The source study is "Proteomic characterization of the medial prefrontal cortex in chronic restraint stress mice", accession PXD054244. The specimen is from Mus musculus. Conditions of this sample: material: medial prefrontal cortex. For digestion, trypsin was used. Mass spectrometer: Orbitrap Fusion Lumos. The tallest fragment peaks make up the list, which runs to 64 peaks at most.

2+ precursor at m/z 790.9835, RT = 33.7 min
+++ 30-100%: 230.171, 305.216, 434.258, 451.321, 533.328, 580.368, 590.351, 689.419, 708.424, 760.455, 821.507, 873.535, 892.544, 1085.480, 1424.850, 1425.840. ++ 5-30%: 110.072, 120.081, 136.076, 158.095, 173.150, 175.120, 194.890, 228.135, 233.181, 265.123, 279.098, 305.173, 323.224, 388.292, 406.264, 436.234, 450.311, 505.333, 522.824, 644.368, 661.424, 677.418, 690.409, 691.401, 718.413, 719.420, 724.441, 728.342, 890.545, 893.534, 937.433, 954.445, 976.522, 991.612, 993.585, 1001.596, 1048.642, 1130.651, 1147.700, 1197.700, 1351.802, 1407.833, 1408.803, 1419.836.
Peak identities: y1 +K(tmtpro) 451.321 | y2 +E 580.368 | y3 +Q 708.424 | y4 +L 821.507 | y5 +A 892.544 | y6 +V 991.612 | y7 +G 1048.642 | y8 +V 1147.700 | b1 +(tmtpro)-E 434.258 | b2 +V 533.328 | b3 +G 590.351 | b4 +V 689.419 | b5 +A 760.455 | b6 +L 873.535 | b7 +Q 1001.596 | b8 +E 1130.651 | y3-H2O 690.409 | y3-NH3 691.401 | a1 406.264 | a2 505.333 | a4 661.424 | int GVA 228.135 | intact tag 305.216
Candidate: (tmtpro)-EVGVALQEK(tmtpro) (confidence 99%)
Chemical formula: C58[13C]14H123N13[15N]4O21
Theoretical neutral mass: 1579.9431 Da
Matched intensity: 62%
Bonds covered: 8 of 8
Source protein: Aldo-keto reductase family 1 member B1 (Akr1b1, P45376)
Organism: Mus musculus
Neutral mass: 1579.952 Da
Stretches of unproven order: none